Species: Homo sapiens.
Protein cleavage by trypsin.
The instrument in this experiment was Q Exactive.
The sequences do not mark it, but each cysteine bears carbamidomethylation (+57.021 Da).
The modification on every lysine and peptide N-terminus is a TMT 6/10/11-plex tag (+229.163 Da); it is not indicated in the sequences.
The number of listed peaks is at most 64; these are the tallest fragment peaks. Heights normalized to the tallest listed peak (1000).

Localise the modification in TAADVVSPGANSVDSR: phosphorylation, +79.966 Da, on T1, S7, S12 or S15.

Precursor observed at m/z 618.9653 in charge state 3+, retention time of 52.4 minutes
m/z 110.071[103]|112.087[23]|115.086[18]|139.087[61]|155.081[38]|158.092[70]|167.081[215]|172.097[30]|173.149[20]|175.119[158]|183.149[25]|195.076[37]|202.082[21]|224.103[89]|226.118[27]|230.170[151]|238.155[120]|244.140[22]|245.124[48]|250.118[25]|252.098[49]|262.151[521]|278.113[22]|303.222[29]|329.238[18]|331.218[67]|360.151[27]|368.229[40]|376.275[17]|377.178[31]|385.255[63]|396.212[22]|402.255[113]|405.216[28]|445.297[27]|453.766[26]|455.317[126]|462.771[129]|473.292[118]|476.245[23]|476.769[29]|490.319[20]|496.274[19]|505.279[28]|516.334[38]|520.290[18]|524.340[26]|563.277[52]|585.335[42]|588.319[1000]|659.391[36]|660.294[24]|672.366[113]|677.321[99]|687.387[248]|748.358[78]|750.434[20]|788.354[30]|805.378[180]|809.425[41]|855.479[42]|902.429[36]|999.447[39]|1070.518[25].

The evidence from y6 at 677.321, y7 at 748.358 and y8 at 805.378 fits S7 and not S12. The modification must be on S7, not on T1, to fit b3 at 473.292, b4 at 588.319 and b5 at 687.387. S7 fits y2 at 262.151, y6 at 677.321 and y8 at 805.378; the alternative, S15, fails to. The residue carrying it is S7: TAADVVS[+79.9663]PGANSVDSR.

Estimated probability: 0.99
Assignments:
mz,ion
112.09,imm R-NH3
155.08,internal PG
158.09,y1-NH3
175.12,y1
202.08,internal NS
226.12,internal PGA
230.17,cleaved tag
244.14,y2-H2O
245.12,y2-NH3
262.15,y2
303.22,a1
331.22,b1
360.15,y3-NH3
377.18,y3
402.26,b2
445.30,a3
473.29,b3
476.25,y4
563.28,y5
588.32,b4
659.39,a5
660.29,y6-NH3
677.32,y6
687.39,b5
748.36,y7
788.35,y8-NH3
805.38,y8
855.48,b7-H3PO4
902.43,y9
1070.52,y11-H3PO4